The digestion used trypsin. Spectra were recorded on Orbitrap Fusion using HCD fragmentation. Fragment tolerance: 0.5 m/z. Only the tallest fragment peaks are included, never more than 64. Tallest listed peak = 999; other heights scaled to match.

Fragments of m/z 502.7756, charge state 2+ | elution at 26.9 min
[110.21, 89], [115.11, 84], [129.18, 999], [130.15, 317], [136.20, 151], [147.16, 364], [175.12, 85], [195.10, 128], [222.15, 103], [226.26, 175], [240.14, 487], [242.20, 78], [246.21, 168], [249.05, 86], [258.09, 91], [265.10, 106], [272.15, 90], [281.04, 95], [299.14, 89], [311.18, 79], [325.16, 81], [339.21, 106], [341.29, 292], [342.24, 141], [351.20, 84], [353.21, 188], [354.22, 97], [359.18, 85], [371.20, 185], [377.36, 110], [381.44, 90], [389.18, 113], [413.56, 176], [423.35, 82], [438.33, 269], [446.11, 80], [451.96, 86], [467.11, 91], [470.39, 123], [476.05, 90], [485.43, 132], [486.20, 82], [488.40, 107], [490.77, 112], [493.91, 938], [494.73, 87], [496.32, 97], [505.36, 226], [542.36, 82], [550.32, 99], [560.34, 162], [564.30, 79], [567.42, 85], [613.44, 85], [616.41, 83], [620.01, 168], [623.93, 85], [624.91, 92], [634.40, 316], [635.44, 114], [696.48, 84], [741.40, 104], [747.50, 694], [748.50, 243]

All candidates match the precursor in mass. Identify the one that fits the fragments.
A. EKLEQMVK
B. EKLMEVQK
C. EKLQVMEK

A, namely EKLEQMVK.

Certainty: 0.99
Fragment annotation: 129.18 y1-H2O, 493.91 p-H2O(2+), 747.50 y6, 240.14 b2-H2O, 147.16 y1, 634.40 y5, 438.33 y7(2+), 748.50 y6 M+1, 505.36 y4, 353.21 b3-H2O, 371.20 b3, 246.21 y2, 635.44 y5 M+1, 377.36 y3, 741.40 b6-H2O, 258.09 b2, 616.41 y5-H2O